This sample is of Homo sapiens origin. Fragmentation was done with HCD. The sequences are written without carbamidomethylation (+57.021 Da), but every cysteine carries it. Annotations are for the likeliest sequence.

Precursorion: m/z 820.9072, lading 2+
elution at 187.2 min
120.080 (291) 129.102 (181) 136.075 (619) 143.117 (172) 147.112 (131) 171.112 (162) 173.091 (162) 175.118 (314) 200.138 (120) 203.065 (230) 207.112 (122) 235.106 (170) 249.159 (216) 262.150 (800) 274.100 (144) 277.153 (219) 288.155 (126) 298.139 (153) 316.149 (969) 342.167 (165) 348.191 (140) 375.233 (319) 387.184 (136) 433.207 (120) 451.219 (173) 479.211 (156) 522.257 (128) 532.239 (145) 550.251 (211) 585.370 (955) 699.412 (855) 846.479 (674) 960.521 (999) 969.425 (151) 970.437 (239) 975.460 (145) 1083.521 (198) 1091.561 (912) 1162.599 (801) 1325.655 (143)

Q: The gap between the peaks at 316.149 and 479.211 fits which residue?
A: For a gap of 163.062, the match is tyrosine (Y), with residue mass 163.063.

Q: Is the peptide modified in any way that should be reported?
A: No modification to report.

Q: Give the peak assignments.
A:
* 960.521 = y8
* 316.149 = b3
* 585.370 = y5
* 1091.561 = y9
* 699.412 = y6
* 1162.599 = y10
* 262.150 = y2
* 846.479 = y7
* 136.075 = immonium Y
* 375.233 = y3
* 175.118 = y1
* 120.080 = immonium F
* 203.065 = b2
* 277.153 = int. LY
* 249.159 = int. LY-CO
* 550.251 = b5
* 451.219 = a4
* 235.106 = int. YA
* 479.211 = b4
* 298.139 = b3-H2O
* 532.239 = b5-H2O
* 1325.655 = y11
* 348.191 = int. LYA
* 522.257 = a5
* 288.155 = a3
* 207.112 = int. YA-CO

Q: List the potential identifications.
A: SDLYAMNFNPIISR
Assignment confidence: 0.99

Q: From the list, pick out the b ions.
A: b2, b3, b4 and b5.

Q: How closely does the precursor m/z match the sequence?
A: m/z calculated: 820.9087. Resulting error: -1.8 ppm.